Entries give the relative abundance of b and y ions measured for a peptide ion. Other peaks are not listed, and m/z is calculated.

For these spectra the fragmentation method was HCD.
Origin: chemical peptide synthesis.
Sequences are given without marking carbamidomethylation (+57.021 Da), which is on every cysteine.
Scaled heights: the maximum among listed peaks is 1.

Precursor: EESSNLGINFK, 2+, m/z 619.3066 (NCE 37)
x=147.113 y=0.29 = y(1)+
x=259.092 y=0.22 = b(2)+
x=294.181 y=0.54 = y(2)+
x=346.124 y=0.02 = b(3)+
x=408.224 y=0.85 = y(3)+
x=521.308 y=0.23 = y(4)+
x=578.330 y=1.00 = y(5)+
x=691.414 y=0.36 = y(6)+
x=805.457 y=0.20 = y(7)+
x=892.489 y=0.12 = y(8)+
x=979.521 y=0.27 = y(9)+

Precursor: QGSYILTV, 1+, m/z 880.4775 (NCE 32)
x=186.087 y=0.39 = b(2)+
x=219.134 y=0.24 = y(2)+
x=273.119 y=0.64 = b(3)+
x=332.218 y=0.06 = y(3)+
x=436.183 y=1.00 = b(4)+
x=549.267 y=0.56 = b(5)+
x=662.351 y=0.15 = b(6)+
x=763.398 y=0.08 = b(7)+

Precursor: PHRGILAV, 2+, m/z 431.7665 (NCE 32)
x=118.086 y=0.29 = y(1)+
x=189.123 y=1.00 = y(2)+
x=224.624 y=0.07 = b(4)++
x=235.119 y=0.08 = b(2)+
x=281.166 y=0.37 = b(5)++
x=302.207 y=0.02 = y(3)+
x=314.711 y=0.02 = y(6)++
x=337.708 y=0.48 = b(6)++
x=373.227 y=0.29 = b(7)++
x=383.240 y=0.07 = y(7)++
x=391.220 y=0.05 = b(3)+
x=448.242 y=0.09 = b(4)+
x=561.326 y=0.59 = b(5)+
x=628.414 y=0.15 = y(6)+
x=674.410 y=0.47 = b(6)+
x=745.447 y=0.29 = b(7)+
x=765.473 y=0.35 = y(7)+

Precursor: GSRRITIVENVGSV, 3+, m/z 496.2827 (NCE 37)
x=118.086 y=0.19 = y(1)+
x=145.061 y=0.05 = b(2)+
x=205.118 y=0.13 = y(2)+
x=262.140 y=0.02 = y(3)+
x=336.201 y=0.02 = b(6)++
x=392.743 y=0.04 = b(7)++
x=442.277 y=0.08 = b(8)++
x=457.263 y=0.01 = b(4)+
x=506.799 y=0.38 = b(9)++
x=563.820 y=1.00 = b(10)++
x=613.354 y=0.07 = b(11)++
x=641.865 y=0.20 = b(12)++
x=671.395 y=0.13 = b(6)+
x=671.894 y=0.08 = y(12)++
x=685.381 y=0.03 = b(13)++
x=1126.633 y=0.02 = b(10)+

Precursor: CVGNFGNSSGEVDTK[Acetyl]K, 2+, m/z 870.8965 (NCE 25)
x=147.113 y=0.09 = y(1)+
x=260.106 y=0.44 = b(2)+
x=317.128 y=0.19 = b(3)+
x=317.218 y=0.06 = y(2)+
x=418.266 y=0.19 = y(3)+
x=431.171 y=0.34 = b(4)+
x=533.293 y=0.41 = y(4)+
x=578.239 y=0.37 = b(5)+
x=632.361 y=0.25 = y(5)+
x=741.347 y=0.27 = y(14)++
x=749.304 y=0.07 = b(7)+
x=761.404 y=0.06 = y(6)+
x=818.425 y=0.29 = y(7)+
x=836.336 y=0.06 = b(8)+
x=905.457 y=0.32 = y(8)+
x=992.490 y=0.48 = y(9)+
x=1163.554 y=1.00 = y(11)+
x=1208.500 y=0.07 = b(12)+
x=1310.622 y=0.55 = y(12)+
x=1481.687 y=0.57 = y(14)+

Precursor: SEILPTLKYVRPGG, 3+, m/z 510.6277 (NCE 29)
x=217.082 y=0.37 = b(2)+
x=230.114 y=0.04 = y(3)+
x=330.166 y=0.05 = b(3)+
x=386.215 y=0.04 = y(4)+
x=445.266 y=0.02 = y(8)++
x=485.283 y=0.04 = y(5)+
x=495.790 y=0.03 = y(9)++
x=544.317 y=1.00 = y(10)++
x=600.859 y=0.46 = y(11)++
x=648.346 y=0.13 = y(6)+
x=657.401 y=0.44 = y(12)++
x=721.922 y=0.04 = y(13)++
x=776.441 y=0.08 = y(7)+
x=889.525 y=0.04 = y(8)+
x=990.573 y=0.04 = y(9)+
x=1087.626 y=0.10 = y(10)+

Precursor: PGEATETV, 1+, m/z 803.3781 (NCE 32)
x=118.086 y=0.01 = y(1)+
x=155.081 y=0.27 = b(2)+
x=219.134 y=0.10 = y(2)+
x=284.124 y=1.00 = b(3)+
x=348.177 y=0.03 = y(3)+
x=355.161 y=0.90 = b(4)+
x=449.224 y=0.02 = y(4)+
x=456.209 y=0.25 = b(5)+
x=520.261 y=0.02 = y(5)+
x=585.251 y=0.36 = b(6)+
x=649.304 y=0.02 = y(6)+
x=686.299 y=0.18 = b(7)+

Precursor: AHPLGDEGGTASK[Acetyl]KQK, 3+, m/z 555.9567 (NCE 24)
x=209.103 y=0.34 = b(2)+
x=624.315 y=0.03 = y(12)++
x=680.857 y=0.02 = y(13)++
x=729.383 y=1.00 = y(14)++

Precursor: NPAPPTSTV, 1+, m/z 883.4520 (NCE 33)
x=212.103 y=0.10 = b(2)+
x=283.140 y=0.04 = b(3)+
x=380.193 y=0.02 = b(4)+
x=504.266 y=0.10 = y(5)+
x=601.319 y=1.00 = y(6)+
x=672.356 y=0.02 = y(7)+

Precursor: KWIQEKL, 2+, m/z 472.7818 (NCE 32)
x=132.102 y=0.38 = y(1)+
x=260.197 y=0.59 = y(2)+
x=315.182 y=0.21 = b(2)+
x=389.239 y=0.34 = y(3)+
x=407.235 y=0.07 = b(6)++
x=408.734 y=0.07 = y(6)++
x=428.266 y=0.24 = b(3)+
x=517.298 y=0.45 = y(4)+
x=556.324 y=0.10 = b(4)+
x=630.382 y=1.00 = y(5)+
x=685.367 y=0.41 = b(5)+
x=813.462 y=0.17 = b(6)+
x=816.461 y=0.72 = y(6)+

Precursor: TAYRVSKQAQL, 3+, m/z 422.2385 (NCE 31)
x=132.102 y=0.50 = y(1)+
x=173.092 y=0.85 = b(2)+
x=260.160 y=0.20 = y(2)+
x=403.730 y=0.07 = b(7)++
x=459.256 y=0.30 = y(4)+
x=467.759 y=0.27 = b(8)++
x=492.257 y=0.15 = b(4)+
x=503.277 y=0.25 = b(9)++
x=546.812 y=1.00 = y(9)++
x=582.330 y=0.89 = y(10)++
x=591.325 y=0.10 = b(5)+
x=678.357 y=0.17 = b(6)+
x=806.452 y=0.17 = b(7)+